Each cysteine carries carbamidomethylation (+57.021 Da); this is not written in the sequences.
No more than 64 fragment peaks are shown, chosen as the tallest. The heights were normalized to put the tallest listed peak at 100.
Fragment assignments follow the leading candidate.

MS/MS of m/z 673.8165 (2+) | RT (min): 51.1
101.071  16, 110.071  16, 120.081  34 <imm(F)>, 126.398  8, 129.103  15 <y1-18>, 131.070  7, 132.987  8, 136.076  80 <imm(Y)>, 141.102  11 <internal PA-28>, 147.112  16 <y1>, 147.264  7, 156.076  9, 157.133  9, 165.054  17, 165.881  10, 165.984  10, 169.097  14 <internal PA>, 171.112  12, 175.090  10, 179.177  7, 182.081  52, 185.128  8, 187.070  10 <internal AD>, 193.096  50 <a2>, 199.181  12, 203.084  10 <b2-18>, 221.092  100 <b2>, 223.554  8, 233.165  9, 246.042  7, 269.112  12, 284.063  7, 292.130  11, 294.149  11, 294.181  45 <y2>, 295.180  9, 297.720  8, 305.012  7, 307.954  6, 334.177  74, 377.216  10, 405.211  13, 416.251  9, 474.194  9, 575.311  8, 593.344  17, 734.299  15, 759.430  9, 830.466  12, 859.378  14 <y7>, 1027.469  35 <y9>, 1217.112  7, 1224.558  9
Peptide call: YGVPATADYDFK (confidence 90%)
Mods: none
Precursor error: -0.4 ppm
Intensity explained: 46%
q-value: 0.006
Order not shown by the fragments: Y1-G2, P4-A5, T6-D10

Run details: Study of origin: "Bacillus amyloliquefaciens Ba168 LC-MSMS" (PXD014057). The sample was obtained from Bacillus amyloliquefaciens. Sample details: strain: Ba168 (CGMCC 6462); material: culture supernatant proteins; medium: inorganic nitrogen medium (glucose, ammonium sulfate); time: 72 h; extract: ammonium sulfate precipitate, tryptic digest. Peptides were produced with trypsin as the protease. MS instrument: Q Exactive.